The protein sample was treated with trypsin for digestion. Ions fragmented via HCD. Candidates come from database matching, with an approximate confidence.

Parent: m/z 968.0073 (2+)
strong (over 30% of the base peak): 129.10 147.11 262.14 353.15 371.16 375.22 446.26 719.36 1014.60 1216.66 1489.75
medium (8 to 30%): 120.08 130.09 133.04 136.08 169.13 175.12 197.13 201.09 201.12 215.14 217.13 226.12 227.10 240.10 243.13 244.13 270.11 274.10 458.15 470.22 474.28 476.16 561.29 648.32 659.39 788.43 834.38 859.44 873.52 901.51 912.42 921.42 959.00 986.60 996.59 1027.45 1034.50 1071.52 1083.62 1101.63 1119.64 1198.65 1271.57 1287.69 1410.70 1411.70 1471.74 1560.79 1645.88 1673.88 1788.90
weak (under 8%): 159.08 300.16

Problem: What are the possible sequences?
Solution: EIFLRELISN[Deamidated]ASDALDK [near certain, 99%]

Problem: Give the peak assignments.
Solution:
mz,ion
1216.66,b10
262.14,y2
1014.60,b8
719.36,y7
446.26,y4
1489.75,b13
147.11,y1
129.10,y1-H2O
375.22,y3
1560.79,b14
130.09,y1-NH3
215.14,a2
921.42,y9
959.00,prec-H2O++
901.51,b7
1101.63,b9
120.08,imm F
1287.69,b11
648.32,y6
834.38,y8
1788.90,b16
243.13,b2
986.60,a8
1673.88,b15
274.10,int(SN[Deamidated]A)
1645.88,a15
873.52,a7
1198.65,b10-H2O
561.29,y5
1083.62,b9-H2O
996.59,b8-H2O
659.39,b5
244.13,y2-H2O
201.12,int(IS)
788.43,b6
1034.50,y10
1471.74,b13-H2O
159.08,int(AS)
300.16,int(DAL)

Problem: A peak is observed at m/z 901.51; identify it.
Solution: The peak at m/z 901.51 comes from b7, that is, the first 7 residues (EIFLREL), charge 1+.

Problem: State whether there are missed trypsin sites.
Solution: 1 in total, after R5.

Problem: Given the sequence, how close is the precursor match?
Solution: Calculation gives m/z 968.0071, hence an error of +0.2 ppm.